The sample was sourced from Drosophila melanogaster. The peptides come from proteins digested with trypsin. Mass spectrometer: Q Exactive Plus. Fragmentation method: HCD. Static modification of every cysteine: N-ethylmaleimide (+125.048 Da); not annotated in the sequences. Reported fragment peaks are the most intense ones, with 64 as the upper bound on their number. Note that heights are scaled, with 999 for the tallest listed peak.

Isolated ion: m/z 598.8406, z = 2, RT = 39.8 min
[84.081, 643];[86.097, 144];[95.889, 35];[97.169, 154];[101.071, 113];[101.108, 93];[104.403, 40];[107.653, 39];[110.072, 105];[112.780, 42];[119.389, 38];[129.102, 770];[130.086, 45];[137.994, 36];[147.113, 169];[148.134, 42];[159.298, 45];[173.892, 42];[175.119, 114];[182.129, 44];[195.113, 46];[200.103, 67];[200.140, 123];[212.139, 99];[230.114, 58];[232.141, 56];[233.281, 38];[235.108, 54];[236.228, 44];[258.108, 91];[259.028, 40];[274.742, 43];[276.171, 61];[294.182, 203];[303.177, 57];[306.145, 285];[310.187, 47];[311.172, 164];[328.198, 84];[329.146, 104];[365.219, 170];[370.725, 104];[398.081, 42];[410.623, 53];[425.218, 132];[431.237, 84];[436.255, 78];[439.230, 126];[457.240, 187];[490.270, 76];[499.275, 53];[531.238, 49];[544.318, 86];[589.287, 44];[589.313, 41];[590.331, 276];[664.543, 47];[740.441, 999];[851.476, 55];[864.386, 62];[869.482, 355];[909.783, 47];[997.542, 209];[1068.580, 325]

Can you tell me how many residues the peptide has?
Its length is 11 residues.

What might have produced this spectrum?
KAQEPVIQAGR
Posterior probability: 99%

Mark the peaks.
84.081 (immonium K-NH3) | 86.097 (immonium L/I) | 101.071 (immonium Q) | 101.108 (a1) | 175.119 (y1) | 182.129 (b2-H2O) | 200.103 (int. AQ) | 200.140 (b2) | 230.114 (int. QE-CO) | 232.141 (y2) | 258.108 (int. QE) | 303.177 (y3) | 310.187 (b3-H2O) | 311.172 (b3-NH3) | 328.198 (b3) | 329.146 (int. AQE) | 370.725 (y7(2+)) | 431.237 (y4) | 439.230 (b4-H2O) | 457.240 (b4) | 490.270 (y9-H2O(2+)) | 499.275 (y9(2+)) | 544.318 (y5) | 590.331 (parent-NH3(2+)) | 740.441 (y7) | 851.476 (y8-H2O) | 869.482 (y8) | 997.542 (y9) | 1068.580 (y10)

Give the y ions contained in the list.
y1, y2, y3, y4, y5, y7, y8, y9 and y10.